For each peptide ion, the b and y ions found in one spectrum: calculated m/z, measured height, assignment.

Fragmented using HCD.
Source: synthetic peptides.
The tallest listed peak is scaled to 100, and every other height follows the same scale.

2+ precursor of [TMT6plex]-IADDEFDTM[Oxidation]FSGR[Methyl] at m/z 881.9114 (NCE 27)
189.135/11 (y1)
246.156/7 (y2)
333.188/5 (y3)
343.254/75 (b1)
414.291/29 (b2)
480.257/7 (y4)
529.318/100 (b3)
644.345/79 (b4)
728.340/79 (y6)
773.388/24 (b5)
843.367/9 (y7)
920.456/10 (b6)
990.435/9 (y8)
1035.483/88 (b7)
1119.478/27 (y9)
1136.531/4 (b8)
1234.505/33 (y10)
1283.566/8 (b9)
1349.531/13 (y11)
1420.568/25 (y12)
1430.635/3 (b10)
1574.688/7 (b12)

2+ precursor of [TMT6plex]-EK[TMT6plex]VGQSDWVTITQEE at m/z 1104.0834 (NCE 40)
148.060/4 (y1)
277.103/1 (y2)
359.213/4 (b1)
601.843/100 (b7^2+)
694.882/19 (b8^2+)
716.471/7 (b2)
744.417/7 (b9^2+)
794.940/2 (b10^2+)
815.539/3 (b3)
872.561/2 (b4)
1000.619/2 (b5)
1202.678/9 (b7)
1388.757/1 (b8)

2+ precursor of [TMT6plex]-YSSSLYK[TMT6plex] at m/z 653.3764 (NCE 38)
376.276/100 (y1)
393.234/75 (b1)
480.266/34 (b2)
539.339/57 (y2)
567.298/25 (b3)
652.423/19 (y3)
739.455/28 (y4)
767.414/38 (b5)
826.487/20 (y5)
913.519/42 (y6)
930.477/19 (b6)